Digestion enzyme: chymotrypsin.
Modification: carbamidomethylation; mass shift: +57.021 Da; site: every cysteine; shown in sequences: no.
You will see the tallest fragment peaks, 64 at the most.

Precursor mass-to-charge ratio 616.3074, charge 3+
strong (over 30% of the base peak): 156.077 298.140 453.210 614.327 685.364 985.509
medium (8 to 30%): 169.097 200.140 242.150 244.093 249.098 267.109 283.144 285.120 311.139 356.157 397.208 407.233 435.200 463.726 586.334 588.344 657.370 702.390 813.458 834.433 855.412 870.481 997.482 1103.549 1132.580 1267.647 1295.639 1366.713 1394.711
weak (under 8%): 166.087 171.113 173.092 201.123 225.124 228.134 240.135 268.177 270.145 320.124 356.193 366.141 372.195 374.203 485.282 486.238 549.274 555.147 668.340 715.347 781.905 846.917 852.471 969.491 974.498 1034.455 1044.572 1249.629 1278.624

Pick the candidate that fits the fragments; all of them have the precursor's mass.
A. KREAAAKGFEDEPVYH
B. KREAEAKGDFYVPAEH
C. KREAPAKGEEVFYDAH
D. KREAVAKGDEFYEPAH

It's B: KREAEAKGDFYVPAEH.

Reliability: 99%
Assignments:
453.21	y4
156.08	y1
685.36	b6
614.33	b5
985.51	b9
298.14	internal PAE
285.12	y2
1366.71	a12
1267.65	a11
267.11	y2-H2O
657.37	a6
813.46	b7
1394.71	b12
1295.64	b11
169.10	internal PA
1132.58	b10
435.20	y4-H2O
407.23	b7++
586.33	a5
356.16	y3
283.14	internal FY-CO
200.14	internal AK
870.48	b8
311.14	internal FY
397.21	internal VPAE
1278.62	b11-NH3
668.34	b6-NH3
1034.46	y9
320.12	internal GDF
852.47	b8-H2O
485.28	b4
715.35	y6
268.18	b2-NH3
781.91	b14++